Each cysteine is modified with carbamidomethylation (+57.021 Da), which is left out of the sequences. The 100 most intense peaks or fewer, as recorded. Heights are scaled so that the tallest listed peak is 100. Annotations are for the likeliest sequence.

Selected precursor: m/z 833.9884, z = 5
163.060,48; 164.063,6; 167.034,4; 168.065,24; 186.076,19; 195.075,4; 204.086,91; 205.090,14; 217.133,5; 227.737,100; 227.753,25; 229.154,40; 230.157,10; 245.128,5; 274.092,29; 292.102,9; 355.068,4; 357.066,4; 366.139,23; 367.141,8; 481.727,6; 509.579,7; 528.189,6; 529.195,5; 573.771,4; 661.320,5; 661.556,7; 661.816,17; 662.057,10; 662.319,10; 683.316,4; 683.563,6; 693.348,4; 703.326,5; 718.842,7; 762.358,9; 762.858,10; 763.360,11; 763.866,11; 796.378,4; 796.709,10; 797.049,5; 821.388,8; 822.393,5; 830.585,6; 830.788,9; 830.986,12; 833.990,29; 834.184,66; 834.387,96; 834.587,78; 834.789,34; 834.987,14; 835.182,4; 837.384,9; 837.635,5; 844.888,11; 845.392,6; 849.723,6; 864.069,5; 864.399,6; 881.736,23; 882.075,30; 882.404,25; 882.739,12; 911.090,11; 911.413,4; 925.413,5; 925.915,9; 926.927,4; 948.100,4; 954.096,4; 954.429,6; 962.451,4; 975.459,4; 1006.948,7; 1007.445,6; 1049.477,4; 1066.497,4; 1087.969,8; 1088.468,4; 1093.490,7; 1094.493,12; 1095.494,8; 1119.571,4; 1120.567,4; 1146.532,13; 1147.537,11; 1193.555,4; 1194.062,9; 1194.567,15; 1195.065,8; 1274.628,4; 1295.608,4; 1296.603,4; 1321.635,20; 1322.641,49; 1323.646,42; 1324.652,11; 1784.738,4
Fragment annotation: y7 at 693.348 | y10 at 962.451 | y10²⁺ at 481.727 | y11 at 1049.477 | y12 at 1146.532 | y12²⁺ at 573.771 | y13 at 1274.628 | y24²⁺ at 1193.555 | y26³⁺ at 881.736 | b8 at 821.388 | b13²⁺ at 718.842 | b14²⁺ at 762.358 | b2-NH3 at 195.075 | prec-NH3⁵⁺ at 830.585 | b14²⁺ isotope at 762.858 | b14²⁺ 2nd isotope at 763.360 | b14²⁺ 3rd isotope at 763.866 | b8 isotope at 822.393 | prec-NH3⁵⁺ isotope at 830.788 | prec-NH3⁵⁺ 2nd isotope at 830.986 | y26³⁺ isotope at 882.075 | y26³⁺ 2nd isotope at 882.404 | y26³⁺ 3rd isotope at 882.739 | y12 isotope at 1147.537 | y24²⁺ isotope at 1194.062 | y24²⁺ 2nd isotope at 1194.567 | y24²⁺ 3rd isotope at 1195.065
Candidates, best first:
1. NPGSTNHIPFLEESPCGSQNSSEHSVVKPSPGDSSGSLSR - probable
Modifications: only the fixed ones
Chemical formula: C172H269N53O66S
Mass error: +0.3 ppm
Share of listed intensity explained: 19%
Cleavages seen: 9 of 39
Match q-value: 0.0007
Measured neutral mass: 4164.906 Da
Order taken from the database: N1-I8, P9-E13, P15-C16, G17-V27, P31-D33, S34-R40

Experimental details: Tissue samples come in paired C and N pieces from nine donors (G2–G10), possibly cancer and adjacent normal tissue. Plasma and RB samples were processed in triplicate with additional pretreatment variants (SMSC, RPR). Protease for the digest: trypsin. Fragmentation mode: HCD.